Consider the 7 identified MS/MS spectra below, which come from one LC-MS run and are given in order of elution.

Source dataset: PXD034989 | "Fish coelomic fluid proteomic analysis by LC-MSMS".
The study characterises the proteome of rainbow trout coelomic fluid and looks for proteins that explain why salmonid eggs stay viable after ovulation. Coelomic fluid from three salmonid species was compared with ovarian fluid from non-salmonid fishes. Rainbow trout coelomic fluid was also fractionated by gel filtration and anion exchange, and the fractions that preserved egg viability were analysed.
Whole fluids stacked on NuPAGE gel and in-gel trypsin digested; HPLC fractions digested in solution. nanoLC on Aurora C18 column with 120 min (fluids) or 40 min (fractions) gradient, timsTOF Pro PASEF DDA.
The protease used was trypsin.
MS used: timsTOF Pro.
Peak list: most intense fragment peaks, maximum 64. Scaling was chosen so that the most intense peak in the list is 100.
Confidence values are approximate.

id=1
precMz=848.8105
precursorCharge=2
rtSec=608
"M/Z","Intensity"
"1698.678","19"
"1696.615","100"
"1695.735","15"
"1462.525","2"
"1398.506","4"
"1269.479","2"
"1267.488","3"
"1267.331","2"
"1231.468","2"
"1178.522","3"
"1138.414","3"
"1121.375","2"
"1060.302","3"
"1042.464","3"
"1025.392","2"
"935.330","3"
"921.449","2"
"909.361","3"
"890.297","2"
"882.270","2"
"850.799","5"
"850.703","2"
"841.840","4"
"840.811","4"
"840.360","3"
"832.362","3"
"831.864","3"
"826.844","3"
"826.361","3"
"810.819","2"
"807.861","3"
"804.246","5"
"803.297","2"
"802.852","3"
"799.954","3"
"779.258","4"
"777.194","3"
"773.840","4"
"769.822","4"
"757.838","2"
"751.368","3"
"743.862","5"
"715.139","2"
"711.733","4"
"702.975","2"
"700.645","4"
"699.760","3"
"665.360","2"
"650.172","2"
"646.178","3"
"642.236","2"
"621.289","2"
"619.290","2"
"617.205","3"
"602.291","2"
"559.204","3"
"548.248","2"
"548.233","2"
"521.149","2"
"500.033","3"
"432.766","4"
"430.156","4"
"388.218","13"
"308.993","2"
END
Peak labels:
- 388.218: y4
- 548.248: y5
- 619.290: y6
- 1138.414: y10
- 430.156: b4
- 559.204: b5
- 1121.375: y10-NH3
- 1060.302: b9-H2O
- 1696.615: parent
Putative peptide: DGQEEDDEC[Carbamidomethyl]AC[Carbamidomethyl]PSGK (90%)

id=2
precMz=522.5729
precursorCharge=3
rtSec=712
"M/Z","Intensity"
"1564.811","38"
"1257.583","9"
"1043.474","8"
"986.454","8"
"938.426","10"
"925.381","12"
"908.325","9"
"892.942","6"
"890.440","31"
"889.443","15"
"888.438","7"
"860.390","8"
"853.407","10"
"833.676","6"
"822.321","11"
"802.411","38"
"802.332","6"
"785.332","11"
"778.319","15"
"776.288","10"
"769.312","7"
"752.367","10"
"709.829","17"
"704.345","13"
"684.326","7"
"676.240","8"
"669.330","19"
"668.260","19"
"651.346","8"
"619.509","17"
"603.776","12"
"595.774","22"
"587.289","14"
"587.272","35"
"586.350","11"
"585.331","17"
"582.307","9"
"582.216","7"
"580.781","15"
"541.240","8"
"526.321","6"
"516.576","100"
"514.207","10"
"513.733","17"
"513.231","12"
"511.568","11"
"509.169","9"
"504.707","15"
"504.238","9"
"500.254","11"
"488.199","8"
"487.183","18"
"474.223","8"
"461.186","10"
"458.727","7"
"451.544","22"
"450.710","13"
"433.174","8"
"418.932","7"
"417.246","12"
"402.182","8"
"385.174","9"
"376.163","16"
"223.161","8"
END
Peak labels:
- 417.246: y3
- 669.330: y5
- 986.454: y8
- 1043.474: y9
- 595.774: y10 2+
- 376.163: b3
- 752.367: y6-H2O
- 853.407: y7-H2O
- 513.231: y9-H2O 2+
- 778.319: b7-H2O
Putative peptide: C[Carbamidomethyl]SKFGDTTDHIER (90%)

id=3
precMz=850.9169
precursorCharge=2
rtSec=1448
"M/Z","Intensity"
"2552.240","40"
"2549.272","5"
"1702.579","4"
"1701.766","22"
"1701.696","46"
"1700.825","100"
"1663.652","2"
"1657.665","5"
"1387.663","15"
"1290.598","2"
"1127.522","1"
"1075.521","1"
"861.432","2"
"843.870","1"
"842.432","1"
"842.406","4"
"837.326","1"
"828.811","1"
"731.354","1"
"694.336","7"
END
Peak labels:
- 861.432: y7
- 1075.521: y9
- 1290.598: y11
- 1387.663: y12
- 694.336: y12 2+
- 842.406: parent-NH3 2+
- 1700.825: parent
Putative peptide: LEAPQSVDTGLHYDR (90%)

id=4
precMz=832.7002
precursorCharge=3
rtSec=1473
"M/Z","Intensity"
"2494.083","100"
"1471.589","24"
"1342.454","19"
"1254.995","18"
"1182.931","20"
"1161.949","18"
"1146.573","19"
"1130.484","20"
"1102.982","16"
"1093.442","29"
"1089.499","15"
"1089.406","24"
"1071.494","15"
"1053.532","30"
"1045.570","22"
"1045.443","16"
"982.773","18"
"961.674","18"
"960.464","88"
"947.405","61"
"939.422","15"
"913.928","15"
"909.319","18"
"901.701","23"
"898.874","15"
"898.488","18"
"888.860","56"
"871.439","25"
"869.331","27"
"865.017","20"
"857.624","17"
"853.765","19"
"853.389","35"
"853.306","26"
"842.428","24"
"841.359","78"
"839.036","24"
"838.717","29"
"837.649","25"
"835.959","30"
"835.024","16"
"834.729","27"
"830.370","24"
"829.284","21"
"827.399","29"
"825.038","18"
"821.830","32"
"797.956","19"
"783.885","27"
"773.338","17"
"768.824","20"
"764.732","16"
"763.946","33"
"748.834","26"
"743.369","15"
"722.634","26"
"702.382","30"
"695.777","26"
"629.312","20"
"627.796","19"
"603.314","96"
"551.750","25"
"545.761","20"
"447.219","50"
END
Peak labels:
- 447.219: y4
- 603.314: y6
- 702.382: y7
- 960.464: y9
- 1089.499: y10
- 629.312: b5
- 743.369: b6
- 1130.484: b9
- 768.824: b12 2+
- 947.405: b15 2+
- 1071.494: y10-H2O
- 695.777: b11-NH3 2+
- 888.860: b14-H2O 2+
- 1045.443: b18-NH3 2+
Putative peptide: KEEELNEEENYEEEVGVGQDK (90%)

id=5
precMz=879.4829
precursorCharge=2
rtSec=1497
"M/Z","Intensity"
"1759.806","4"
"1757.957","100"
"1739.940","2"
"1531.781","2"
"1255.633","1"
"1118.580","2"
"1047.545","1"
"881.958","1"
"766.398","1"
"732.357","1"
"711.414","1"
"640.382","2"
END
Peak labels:
- 732.357: y7
- 1047.545: y10
- 1118.580: y11
- 1255.633: y12
- 1531.781: y14
- 766.398: y14 2+
- 640.382: b5
- 711.414: b6
- 1757.957: parent
Putative peptide: LLIYHATTLQSGTPSR (90%)

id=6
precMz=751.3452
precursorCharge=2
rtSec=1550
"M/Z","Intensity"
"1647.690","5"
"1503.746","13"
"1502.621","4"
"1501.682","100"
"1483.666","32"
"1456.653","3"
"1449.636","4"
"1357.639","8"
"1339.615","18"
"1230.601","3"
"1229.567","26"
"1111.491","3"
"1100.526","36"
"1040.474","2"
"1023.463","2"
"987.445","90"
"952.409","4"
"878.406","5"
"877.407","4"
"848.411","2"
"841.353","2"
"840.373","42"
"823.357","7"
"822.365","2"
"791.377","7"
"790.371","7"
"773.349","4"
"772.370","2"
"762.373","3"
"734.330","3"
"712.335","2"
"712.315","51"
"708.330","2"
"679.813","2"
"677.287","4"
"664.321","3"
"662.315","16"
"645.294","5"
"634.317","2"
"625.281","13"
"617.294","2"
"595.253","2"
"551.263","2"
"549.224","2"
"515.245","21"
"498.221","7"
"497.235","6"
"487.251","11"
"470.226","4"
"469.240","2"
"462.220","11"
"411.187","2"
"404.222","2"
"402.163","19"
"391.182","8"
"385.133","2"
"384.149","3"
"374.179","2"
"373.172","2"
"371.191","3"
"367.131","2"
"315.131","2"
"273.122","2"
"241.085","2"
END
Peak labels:
- 391.182: y3
- 462.220: y4
- 625.281: y5
- 712.315: y6
- 840.373: y7
- 987.445: y8
- 1100.526: y9
- 1229.567: y10
- 1357.639: y11
- 273.122: b3
- 402.163: b4
- 515.245: b5
- 662.315: b6
- 790.371: b7
- 877.407: b8
- 1040.474: b9
- 1111.491: b10
- 373.172: y3-H2O
- 822.365: y7-H2O
- 823.357: y7-NH3
- 1339.615: y11-H2O
- 384.149: b4-H2O
- 385.133: b4-NH3
- 497.235: b5-H2O
- 498.221: b5-NH3
- 645.294: b6-NH3
- 772.370: b7-H2O
- 773.349: b7-NH3
- 487.251: a5
- 634.317: a6
- 762.373: a7
- 1501.682: parent
- 315.131: GQE internal
- 371.191: QEL internal
- 791.377: b7 iso1
Putative peptide: SGQELFQSYAEDK (99%)

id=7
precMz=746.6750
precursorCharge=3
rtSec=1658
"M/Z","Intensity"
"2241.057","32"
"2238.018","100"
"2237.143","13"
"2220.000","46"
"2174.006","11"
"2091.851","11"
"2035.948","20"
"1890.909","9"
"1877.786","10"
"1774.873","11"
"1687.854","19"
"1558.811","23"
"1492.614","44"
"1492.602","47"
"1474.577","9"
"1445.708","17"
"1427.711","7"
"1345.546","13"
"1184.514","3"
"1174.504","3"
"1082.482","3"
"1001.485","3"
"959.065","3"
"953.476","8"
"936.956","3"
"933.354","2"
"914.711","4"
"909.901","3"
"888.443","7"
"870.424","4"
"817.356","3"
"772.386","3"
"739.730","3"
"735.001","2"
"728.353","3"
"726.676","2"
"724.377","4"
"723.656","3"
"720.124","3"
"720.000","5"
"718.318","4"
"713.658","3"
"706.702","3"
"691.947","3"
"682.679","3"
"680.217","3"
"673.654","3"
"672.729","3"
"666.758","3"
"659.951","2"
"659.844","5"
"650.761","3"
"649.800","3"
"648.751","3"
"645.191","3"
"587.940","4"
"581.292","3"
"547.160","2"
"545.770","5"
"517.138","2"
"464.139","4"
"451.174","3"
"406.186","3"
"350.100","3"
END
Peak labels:
- 953.476: y8
- 545.770: y9 2+
- 1445.708: y12
- 1558.811: y13
- 1687.854: y14
- 1774.873: y15
- 2035.948: y17
- 350.100: b3
- 464.139: b4
- 680.217: b6
- 1427.711: y12-H2O
- 2238.018: parent
Putative peptide: SDM[Oxidation]NSEIQNIHPYAEAFQK (90%)